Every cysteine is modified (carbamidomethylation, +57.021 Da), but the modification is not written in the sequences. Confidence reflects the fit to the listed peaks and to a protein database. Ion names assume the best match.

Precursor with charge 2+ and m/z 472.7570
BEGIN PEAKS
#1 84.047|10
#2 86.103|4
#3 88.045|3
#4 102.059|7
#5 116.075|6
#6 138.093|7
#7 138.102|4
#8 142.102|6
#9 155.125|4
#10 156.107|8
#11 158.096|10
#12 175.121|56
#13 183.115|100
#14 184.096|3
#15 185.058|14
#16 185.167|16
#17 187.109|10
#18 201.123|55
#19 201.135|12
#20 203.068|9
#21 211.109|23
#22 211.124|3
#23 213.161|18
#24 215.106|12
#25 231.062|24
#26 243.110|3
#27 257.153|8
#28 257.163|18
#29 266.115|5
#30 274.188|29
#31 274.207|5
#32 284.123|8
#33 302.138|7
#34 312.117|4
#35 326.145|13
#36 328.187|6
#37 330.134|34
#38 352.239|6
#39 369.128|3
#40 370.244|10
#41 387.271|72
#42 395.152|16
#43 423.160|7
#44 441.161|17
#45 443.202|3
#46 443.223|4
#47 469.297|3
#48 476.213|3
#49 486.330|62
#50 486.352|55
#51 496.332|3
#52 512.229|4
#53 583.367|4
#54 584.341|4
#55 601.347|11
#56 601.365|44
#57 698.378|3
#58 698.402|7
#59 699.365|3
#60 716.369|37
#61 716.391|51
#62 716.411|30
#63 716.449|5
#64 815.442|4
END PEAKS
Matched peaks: 158.096 -> y1-NH3; 175.121 -> y1; 201.123 -> a2; 203.068 -> int DD-CO; 211.109 -> b2-H2O; 213.161 -> int VL; 231.062 -> int DD; 257.163 -> y2-NH3; 274.188 -> y2; 328.187 -> int DVL; 370.244 -> y3-NH3; 387.271 -> y3; 441.161 -> b4-H2O; 486.330 -> y4; 583.367 -> y5-H2O; 584.341 -> y5-NH3; 601.365 -> y5; 698.378 -> y6-H2O; 699.365 -> y6-NH3; 716.391 -> y6
Assignment: EVDDVLVR
Match confidence: 0.99
Alternatives: none
Mass error: +2.1 ppm | Explained intensity: 50% | Precursor neutral mass: 943.499 Da

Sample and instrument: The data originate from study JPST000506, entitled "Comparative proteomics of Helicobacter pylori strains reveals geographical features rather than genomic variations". Recorded for this sample: organism: Helicobacter pylori. Digested with trypsin.